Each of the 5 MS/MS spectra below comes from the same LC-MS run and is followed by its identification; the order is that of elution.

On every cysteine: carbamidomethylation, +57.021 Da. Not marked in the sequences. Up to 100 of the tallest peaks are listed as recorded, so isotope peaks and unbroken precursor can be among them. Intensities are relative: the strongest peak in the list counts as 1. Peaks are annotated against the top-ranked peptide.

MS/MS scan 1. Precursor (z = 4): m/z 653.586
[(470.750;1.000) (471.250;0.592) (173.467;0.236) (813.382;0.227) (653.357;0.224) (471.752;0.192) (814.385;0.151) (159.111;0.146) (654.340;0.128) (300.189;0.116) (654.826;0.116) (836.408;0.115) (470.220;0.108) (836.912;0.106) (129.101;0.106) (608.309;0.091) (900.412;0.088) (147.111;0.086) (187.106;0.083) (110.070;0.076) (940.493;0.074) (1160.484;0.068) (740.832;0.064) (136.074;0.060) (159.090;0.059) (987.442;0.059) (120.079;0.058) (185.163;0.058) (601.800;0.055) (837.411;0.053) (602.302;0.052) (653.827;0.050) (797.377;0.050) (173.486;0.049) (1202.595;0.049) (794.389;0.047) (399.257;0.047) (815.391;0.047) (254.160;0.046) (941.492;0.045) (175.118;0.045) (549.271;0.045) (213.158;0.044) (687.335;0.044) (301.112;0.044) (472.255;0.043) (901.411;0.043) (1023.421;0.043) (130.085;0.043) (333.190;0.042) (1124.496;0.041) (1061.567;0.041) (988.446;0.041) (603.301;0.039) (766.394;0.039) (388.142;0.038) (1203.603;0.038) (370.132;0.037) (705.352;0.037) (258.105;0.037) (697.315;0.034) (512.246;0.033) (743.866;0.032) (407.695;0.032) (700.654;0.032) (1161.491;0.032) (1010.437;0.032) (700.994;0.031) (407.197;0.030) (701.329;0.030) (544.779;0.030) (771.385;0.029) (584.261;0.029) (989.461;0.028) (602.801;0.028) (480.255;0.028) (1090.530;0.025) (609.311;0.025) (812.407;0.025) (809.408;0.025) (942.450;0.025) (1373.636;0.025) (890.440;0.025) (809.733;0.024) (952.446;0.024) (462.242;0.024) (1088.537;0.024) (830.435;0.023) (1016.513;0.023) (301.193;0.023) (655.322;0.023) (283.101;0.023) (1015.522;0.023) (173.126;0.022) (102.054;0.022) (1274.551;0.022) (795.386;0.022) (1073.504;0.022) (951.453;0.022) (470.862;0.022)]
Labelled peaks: {"102.054": "imm E", "110.070": "imm H", "129.101": "y1-H2O", "130.085": "y1-NH3", "147.111": "y1", "159.090": "imm W", "159.111": "a2", "185.163": "int(VI-CO)", "187.106": "b2", "213.158": "int(VI)", "254.160": "int(PR)", "258.105": "int(EQ)", "300.189": "b3", "301.193": "b3 M+1", "333.190": "y2", "399.257": "b4", "462.242": "y7-NH3++", "470.220": "int(PTGVD)", "470.750": "y7++", "471.250": "y7++ M+1", "471.752": "y7++ M+2", "472.255": "y7++ M+3", "480.255": "int(PRPE)", "544.779": "b10++", "601.800": "b11++", "602.302": "b11++ M+1", "602.801": "b11++ M+2", "603.301": "b11++ M+3", "608.309": "int(PRPEQ)", "609.311": "int(PRPEQ) M+1", "687.335": "y5", "700.654": "y18+++", "700.994": "y18+++ M+1", "701.329": "y18+++ M+2", "705.352": "y12++", "771.385": "y20+++", "794.389": "int(PRPEQW)", "795.386": "int(PRPEQW) M+1", "836.408": "b16++", "836.912": "b16++ M+1", "837.411": "b16++ M+2", "940.493": "y7", "941.492": "y7 M+1", "1088.537": "b10", "1202.595": "b11", "1203.603": "b11 M+1"}
Ranking:
* SVIVLHACAHNPTGVDPRPEQWK (99%)
Chemical formula: C115H179N35O33S
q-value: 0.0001
Organism: Labeo rohita

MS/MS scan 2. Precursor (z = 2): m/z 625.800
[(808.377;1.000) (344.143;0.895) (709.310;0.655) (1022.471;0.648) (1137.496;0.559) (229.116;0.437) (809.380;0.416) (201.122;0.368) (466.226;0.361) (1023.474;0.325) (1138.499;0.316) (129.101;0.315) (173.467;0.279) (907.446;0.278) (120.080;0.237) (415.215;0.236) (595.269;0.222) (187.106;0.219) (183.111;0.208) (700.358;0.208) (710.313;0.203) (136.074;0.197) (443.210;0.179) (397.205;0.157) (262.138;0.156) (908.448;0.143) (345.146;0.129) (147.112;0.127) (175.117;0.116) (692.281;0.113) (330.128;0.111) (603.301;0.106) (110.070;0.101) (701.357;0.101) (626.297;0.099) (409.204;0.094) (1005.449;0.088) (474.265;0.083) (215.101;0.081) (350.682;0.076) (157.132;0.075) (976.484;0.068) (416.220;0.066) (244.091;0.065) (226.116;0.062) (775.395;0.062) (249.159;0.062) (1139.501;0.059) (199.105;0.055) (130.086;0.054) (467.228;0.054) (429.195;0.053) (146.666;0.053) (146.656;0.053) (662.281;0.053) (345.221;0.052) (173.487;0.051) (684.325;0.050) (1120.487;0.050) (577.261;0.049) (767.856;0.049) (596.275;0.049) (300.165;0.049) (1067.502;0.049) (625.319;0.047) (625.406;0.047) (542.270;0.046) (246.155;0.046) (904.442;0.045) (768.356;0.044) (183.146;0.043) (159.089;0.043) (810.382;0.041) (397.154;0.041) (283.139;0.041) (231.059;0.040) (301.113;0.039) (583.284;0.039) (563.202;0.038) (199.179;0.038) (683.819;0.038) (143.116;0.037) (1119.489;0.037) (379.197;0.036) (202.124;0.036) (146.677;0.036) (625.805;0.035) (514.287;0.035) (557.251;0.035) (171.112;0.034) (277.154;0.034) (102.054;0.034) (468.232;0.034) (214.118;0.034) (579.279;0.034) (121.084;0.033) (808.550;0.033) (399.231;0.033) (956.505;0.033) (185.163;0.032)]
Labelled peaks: {"102.054": "imm E", "120.080": "imm F", "121.084": "imm F M+1", "129.101": "y1-H2O", "130.086": "y1-NH3", "147.112": "y1", "187.106": "int(DV-CO)", "201.122": "a2", "202.124": "a2 M+1", "214.118": "int(VN)", "215.101": "int(DV)", "229.116": "b2", "231.059": "int(DD)", "244.091": "int(NE)", "262.138": "y2", "301.113": "int(NEG)", "330.128": "int(DDV)", "344.143": "b3", "345.146": "b3 M+1", "409.204": "y3", "415.215": "a4", "416.220": "a4 M+1", "429.195": "int(DDVV)", "443.210": "b4", "466.226": "y4", "467.228": "y4 M+1", "468.232": "y4 M+2", "577.261": "y5-H2O", "595.269": "y5", "596.275": "y5 M+1", "692.281": "y6-NH3", "709.310": "y6", "710.313": "y6 M+1", "808.377": "y7", "809.380": "y7 M+1", "810.382": "y7 M+2", "907.446": "y8", "908.448": "y8 M+1", "1005.449": "y9-NH3", "1022.471": "y9", "1023.474": "y9 M+1", "1119.489": "y10-H2O", "1120.487": "y10-H2O M+1", "1137.496": "y10", "1138.499": "y10 M+1", "1139.501": "y10 M+2"}
Ranking:
* LDDVVNEGFDK (99%)
Chemical formula: C54H83N13O21
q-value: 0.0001
Probable second peptide in the scan: KVADYIGSEHHEVSFTPEEGIR, 4+, precursor 625.81. Ions: y1 175.117, y3 345.221, y4 474.265, y5 603.301, y6 700.358

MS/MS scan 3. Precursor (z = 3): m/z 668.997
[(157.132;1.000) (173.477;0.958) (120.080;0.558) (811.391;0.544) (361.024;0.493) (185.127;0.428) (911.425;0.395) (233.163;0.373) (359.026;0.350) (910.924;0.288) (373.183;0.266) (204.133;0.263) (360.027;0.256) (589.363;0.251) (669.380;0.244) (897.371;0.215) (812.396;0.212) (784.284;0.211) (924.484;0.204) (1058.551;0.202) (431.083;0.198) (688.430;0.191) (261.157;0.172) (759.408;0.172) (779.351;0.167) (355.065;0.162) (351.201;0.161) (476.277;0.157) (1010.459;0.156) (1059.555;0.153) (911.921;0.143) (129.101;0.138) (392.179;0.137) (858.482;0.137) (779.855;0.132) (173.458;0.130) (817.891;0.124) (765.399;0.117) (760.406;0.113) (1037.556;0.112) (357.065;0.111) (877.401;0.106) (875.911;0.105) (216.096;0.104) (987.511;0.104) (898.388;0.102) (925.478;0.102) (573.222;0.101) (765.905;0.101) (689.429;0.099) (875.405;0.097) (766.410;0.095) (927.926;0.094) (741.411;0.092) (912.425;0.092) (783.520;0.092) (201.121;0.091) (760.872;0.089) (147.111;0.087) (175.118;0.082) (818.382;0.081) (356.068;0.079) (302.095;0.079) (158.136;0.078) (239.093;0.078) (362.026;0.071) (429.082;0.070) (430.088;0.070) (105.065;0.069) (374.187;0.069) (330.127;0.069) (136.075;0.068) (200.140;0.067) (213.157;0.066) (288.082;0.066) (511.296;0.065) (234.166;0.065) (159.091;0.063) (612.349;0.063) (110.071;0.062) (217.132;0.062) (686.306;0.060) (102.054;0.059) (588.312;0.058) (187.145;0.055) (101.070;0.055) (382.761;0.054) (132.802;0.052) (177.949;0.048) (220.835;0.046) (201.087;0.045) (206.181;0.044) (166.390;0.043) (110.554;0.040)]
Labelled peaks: {"102.054": "imm E", "110.071": "imm H", "120.080": "imm F", "129.101": "y1-H2O", "147.111": "y1", "157.132": "a2", "158.136": "a2 M+1", "185.127": "b2", "204.133": "y2", "302.095": "int(ADD)", "330.127": "int(DDV)", "351.201": "y3", "811.391": "y7", "812.396": "y7 M+1", "817.891": "y14++", "875.405": "y15++", "875.911": "y15++ M+1", "910.924": "y16++", "911.425": "y16++ M+1", "911.921": "y16++ M+2", "912.425": "y16++ M+3", "924.484": "y8", "1037.556": "y9"}
Ranking:
* ALADDVDMHIIPFSEFGK (99%)
Chemical formula: C91H137N21O28S
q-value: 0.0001
Probable second peptide in the scan: FLSQPFQVAEVFTGHLGK, 3+, precursor 669.02. Ions: b2 261.157, y5 511.296, y7 759.408, y8 858.482, y10 1058.551

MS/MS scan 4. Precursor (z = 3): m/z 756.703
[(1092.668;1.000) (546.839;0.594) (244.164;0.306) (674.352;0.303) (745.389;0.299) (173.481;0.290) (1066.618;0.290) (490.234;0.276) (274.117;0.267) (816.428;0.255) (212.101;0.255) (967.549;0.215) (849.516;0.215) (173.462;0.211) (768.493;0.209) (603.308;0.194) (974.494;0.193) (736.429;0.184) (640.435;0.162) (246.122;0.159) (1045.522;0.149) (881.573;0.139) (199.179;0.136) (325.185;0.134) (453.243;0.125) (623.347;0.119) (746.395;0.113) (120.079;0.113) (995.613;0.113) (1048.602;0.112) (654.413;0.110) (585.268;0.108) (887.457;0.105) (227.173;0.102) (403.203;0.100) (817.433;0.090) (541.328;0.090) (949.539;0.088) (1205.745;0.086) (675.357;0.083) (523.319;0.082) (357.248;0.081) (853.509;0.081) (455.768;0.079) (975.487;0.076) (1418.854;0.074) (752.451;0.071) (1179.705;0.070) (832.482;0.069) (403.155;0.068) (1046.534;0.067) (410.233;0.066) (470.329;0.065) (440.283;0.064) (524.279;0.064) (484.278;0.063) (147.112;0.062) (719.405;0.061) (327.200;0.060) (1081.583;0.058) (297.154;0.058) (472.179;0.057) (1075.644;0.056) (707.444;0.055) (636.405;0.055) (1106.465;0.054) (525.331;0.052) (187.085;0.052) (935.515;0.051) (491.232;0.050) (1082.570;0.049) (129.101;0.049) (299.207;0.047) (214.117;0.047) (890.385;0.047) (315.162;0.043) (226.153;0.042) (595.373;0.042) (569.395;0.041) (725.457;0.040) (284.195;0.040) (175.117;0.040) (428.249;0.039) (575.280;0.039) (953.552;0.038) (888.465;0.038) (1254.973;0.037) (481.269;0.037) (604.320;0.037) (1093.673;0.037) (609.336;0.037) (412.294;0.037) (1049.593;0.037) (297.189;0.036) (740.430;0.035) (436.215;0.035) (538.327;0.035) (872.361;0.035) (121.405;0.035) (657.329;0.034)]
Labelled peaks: {"120.079": "imm F", "175.117": "y1", "214.117": "int(AAA)", "246.122": "a2", "274.117": "b2", "297.154": "int(LSN-H2O)", "315.162": "int(LSN)", "327.200": "int(AAAL)", "403.155": "b3", "403.203": "y3", "472.179": "b4-H2O", "490.234": "y4", "491.232": "y4 M+1", "585.268": "b5-H2O", "657.329": "y6-NH3", "674.352": "y6", "675.357": "y6 M+1", "745.389": "y7", "746.395": "y7 M+1", "816.428": "y8", "817.433": "y8 M+1", "887.457": "y9", "888.465": "y9 M+1", "890.385": "b8", "974.494": "y10", "1045.522": "y11", "1046.534": "y11 M+1", "1106.465": "b10-H2O"}
Ranking:
* SWESLSEAFSVASAAAALSNNR (99%)
Chemical formula: C97H150N28O35
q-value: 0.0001
Organism: Labeo rohita

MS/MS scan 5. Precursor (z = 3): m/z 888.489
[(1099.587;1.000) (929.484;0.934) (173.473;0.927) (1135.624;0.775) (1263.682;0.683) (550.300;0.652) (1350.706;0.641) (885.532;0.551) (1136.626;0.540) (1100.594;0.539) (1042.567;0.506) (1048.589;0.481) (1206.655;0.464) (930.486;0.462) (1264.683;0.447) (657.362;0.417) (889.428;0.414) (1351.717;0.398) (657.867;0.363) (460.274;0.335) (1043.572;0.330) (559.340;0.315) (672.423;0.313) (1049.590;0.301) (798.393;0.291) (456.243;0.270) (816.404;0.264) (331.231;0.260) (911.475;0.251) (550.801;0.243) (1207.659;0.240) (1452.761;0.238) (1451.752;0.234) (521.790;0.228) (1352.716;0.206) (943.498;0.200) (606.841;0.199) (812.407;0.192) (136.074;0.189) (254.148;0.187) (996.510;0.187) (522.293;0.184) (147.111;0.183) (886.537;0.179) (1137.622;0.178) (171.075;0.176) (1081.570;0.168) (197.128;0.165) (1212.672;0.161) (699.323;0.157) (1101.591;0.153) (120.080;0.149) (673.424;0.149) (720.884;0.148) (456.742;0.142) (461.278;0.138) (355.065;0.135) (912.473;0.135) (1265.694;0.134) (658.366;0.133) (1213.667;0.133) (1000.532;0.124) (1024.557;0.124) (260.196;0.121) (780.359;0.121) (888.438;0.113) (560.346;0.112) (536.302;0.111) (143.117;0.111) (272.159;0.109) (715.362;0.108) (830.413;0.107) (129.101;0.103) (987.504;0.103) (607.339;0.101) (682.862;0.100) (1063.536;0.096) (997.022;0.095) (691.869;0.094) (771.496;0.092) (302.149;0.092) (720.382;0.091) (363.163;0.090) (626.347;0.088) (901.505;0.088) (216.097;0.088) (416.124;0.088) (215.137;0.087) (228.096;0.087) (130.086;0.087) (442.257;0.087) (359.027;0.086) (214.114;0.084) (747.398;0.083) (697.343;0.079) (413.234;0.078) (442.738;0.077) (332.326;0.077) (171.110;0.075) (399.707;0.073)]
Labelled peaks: {"129.101": "y1-H2O", "130.086": "y1-NH3", "136.074": "imm Y", "143.117": "int(IG-CO)", "147.111": "y1", "171.110": "int(IG)", "197.128": "b2", "215.137": "int(TL)", "216.097": "int(SGA)", "254.148": "b3", "260.196": "y2", "272.159": "int(GLT)", "331.231": "y3", "413.234": "int(IVEA)", "442.257": "y4-H2O", "456.243": "b5", "460.274": "y4", "461.278": "y4 M+1", "559.340": "y5", "560.346": "y5 M+1", "672.423": "y6", "673.424": "y6 M+1", "697.343": "b8-H2O", "715.362": "b8", "771.496": "y7", "798.393": "b9-H2O", "816.404": "b9", "885.532": "y8", "886.537": "y8 M+1", "911.475": "b10-H2O", "912.473": "b10-H2O M+1", "929.484": "b10", "930.486": "b10 M+1", "1024.557": "b11-H2O", "1042.567": "b11", "1043.572": "b11 M+1", "1048.589": "y9", "1049.590": "y9 M+1", "1081.570": "b12-H2O", "1099.587": "b12", "1100.594": "b12 M+1", "1101.591": "b12 M+2", "1135.624": "y10", "1136.626": "y10 M+1", "1137.622": "y10 M+2", "1206.655": "y11", "1207.659": "y11 M+1", "1212.672": "b13", "1213.667": "b13 M+1", "1263.682": "y12", "1264.683": "y12 M+1", "1265.694": "y12 M+2", "1350.706": "y13", "1351.717": "y13 M+1", "1352.716": "y13 M+2", "1451.752": "y14", "1452.761": "y14 M+1"}
Ranking:
* VPGTTTSATLIGLTSGASYNVIVEALK (85%)
* PVGTTTSATLIGLTSGASYNVIVEALK (15%)
Chemical formula: C118H199N29O40
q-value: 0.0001
Organism: Labeo rohita

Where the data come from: The sample analysed here came from Labeo rohita. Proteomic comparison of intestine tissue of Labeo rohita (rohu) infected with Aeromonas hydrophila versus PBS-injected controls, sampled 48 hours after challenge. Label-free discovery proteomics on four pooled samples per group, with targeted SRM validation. Sample conditions: material: intestine tissue; treatment: vehicle (PBS injection); time: 48 hours post infection. Proteins were digested with trypsin. The measurements used Orbitrap Fusion as the mass spectrometer and HCD for fragmentation.